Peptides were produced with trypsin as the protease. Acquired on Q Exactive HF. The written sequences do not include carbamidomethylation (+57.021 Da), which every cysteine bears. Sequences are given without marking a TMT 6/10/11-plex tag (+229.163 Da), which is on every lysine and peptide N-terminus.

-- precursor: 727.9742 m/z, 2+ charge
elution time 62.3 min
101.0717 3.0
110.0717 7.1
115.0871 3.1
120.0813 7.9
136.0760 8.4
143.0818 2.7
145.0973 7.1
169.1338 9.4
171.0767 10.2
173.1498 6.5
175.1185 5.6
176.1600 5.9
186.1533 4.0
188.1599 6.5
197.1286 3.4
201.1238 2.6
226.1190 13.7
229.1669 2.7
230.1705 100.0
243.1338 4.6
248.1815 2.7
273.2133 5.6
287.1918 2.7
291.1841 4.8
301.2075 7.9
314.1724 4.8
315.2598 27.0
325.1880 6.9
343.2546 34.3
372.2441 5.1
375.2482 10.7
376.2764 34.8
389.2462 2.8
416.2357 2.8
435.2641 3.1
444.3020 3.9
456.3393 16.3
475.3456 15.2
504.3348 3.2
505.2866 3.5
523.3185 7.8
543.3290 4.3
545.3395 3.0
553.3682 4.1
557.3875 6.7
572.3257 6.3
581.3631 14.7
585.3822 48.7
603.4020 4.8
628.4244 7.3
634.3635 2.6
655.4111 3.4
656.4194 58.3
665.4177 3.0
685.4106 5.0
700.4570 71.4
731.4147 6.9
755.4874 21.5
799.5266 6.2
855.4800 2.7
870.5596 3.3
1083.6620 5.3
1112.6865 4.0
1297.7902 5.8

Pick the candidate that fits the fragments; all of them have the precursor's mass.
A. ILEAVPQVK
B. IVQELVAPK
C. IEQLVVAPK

Select A (ILEAVPQVK).

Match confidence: high, 99%
Marked peaks:
101.0717 Q immonium
169.1338 internal-VP-CO
197.1286 internal-VP
226.1190 internal-PQ
230.1705 intact tag
243.1338 internal-LE
314.1724 internal-LEA
315.2598 a1
325.1880 internal-VPQ
343.2546 b1
376.2764 y1
456.3393 b2
475.3456 y2
557.3875 a3
585.3822 b3
603.4020 y3
628.4244 a4
656.4194 b4
700.4570 y4
755.4874 b5
799.5266 y5
870.5596 y6
1112.6865 y8